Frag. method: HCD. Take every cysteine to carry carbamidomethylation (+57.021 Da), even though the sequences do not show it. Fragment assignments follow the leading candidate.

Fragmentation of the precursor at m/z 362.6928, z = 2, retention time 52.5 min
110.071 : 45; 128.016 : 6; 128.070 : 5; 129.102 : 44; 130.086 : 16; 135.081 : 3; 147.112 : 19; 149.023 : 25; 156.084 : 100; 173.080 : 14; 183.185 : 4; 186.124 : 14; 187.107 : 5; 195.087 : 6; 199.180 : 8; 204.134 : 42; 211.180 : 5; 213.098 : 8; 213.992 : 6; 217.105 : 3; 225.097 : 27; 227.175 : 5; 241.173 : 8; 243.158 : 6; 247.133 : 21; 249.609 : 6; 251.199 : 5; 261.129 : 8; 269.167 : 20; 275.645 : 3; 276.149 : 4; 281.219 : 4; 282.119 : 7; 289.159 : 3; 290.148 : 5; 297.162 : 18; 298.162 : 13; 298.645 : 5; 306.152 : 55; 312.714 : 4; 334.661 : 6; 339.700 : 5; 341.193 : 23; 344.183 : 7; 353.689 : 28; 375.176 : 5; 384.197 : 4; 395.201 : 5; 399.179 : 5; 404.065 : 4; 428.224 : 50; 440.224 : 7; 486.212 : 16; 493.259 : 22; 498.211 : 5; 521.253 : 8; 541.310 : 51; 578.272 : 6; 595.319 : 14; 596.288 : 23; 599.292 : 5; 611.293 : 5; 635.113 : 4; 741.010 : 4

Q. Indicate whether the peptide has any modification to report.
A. No.

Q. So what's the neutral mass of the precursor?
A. Result 723.371 Da; calc: (m/z − 1.00728) × 2.

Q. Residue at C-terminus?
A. Lysine (K)

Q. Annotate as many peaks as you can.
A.
H immonium	110.071
y1-H2O	129.102
y1-NH3	130.086
y1	147.112
y2-H2O	186.124
y2-NH3	187.107
y2	204.134
b5^2	261.129
int(SHG)	282.119
y6-NH3^2	290.148
y3	341.193
parent-H2O^2	353.689
y4	428.224
b5	521.253
b6	578.272

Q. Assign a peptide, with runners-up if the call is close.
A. QAPSHGK (good, 90%)